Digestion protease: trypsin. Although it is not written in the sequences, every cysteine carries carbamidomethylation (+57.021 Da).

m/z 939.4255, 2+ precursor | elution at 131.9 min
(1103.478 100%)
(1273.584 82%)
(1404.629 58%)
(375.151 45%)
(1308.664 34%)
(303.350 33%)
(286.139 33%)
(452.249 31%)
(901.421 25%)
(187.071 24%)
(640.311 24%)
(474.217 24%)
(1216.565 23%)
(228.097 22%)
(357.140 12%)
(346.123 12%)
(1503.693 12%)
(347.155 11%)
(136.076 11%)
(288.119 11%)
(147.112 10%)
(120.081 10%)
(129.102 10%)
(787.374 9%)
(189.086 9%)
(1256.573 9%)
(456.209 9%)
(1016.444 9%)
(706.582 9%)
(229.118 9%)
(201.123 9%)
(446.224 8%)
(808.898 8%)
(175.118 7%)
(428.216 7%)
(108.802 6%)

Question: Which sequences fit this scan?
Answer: STGEVMGISDNFGMSFAK - 99%

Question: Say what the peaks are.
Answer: 120.081 imm(F) | 129.102 y1-H2O | 147.112 y1 | 187.071 internal GE | 189.086 b2 | 201.123 y2-NH3 | 228.097 b3-H2O | 229.118 internal EV | 286.139 internal GEV | 288.119 internal TGE | 347.155 a4 | 357.140 b4-H2O | 375.151 b4 | 446.224 a5 | 452.249 y4 | 456.209 b5-H2O | 474.217 b5 | 640.311 y6 | 787.374 y7 | 901.421 y8 | 1016.444 y9 | 1103.478 y10 | 1216.565 y11 | 1273.584 y12 | 1404.629 y13 | 1503.693 y14

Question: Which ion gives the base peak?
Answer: That peak, m/z 1103.478, is y10: the last 10 residues (SDNFGMSFAK), charge 1+.

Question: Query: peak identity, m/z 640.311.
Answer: m/z 640.311 is identified as y6, representing the last 6 residues (GMSFAK), charge 1+.

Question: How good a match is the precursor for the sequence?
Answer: The theoretical value, m/z 939.4240, yields a relative error of +1.5 ppm.

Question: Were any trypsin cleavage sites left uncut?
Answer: Zero missed sites.